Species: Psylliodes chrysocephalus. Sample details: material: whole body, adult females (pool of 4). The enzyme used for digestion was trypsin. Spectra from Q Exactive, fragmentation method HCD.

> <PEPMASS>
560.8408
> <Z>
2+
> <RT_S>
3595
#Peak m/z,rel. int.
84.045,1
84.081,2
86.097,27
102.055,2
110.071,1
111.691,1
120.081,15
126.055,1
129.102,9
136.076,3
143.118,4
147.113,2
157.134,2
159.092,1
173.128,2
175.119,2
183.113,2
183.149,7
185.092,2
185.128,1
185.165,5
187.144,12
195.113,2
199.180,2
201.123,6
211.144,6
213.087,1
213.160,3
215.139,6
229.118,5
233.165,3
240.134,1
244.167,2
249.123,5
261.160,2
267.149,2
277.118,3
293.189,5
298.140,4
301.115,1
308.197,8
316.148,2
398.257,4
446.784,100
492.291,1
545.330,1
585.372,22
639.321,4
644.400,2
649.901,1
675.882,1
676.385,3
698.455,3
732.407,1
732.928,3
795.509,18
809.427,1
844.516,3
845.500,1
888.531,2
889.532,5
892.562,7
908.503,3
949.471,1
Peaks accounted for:
- y8 2+, 446.784
- imm L/I, 86.097
- y5, 585.372
- y7, 795.509
- int. PPI, 308.197
- int. PI-CO, 183.149
- y8, 892.562
- int. PI, 211.144
- a2, 201.123
- b2, 229.118
- y5 2+, 293.189
- y7 2+, 398.257
- y6, 698.455
- y1, 175.119
- int. PP, 195.113
- int. DP-CO, 185.092
- int. DP, 213.087
Potential peptides: {"LDPPIPILSR": 0.99}
Mods: none
Chemical formula: C52H89N13O14
Monoisotopic mass: 1119.6652 Da
Precursor mass error: +1.7 ppm
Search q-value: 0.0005
Order not shown by the fragments: L1-D2, P6-S9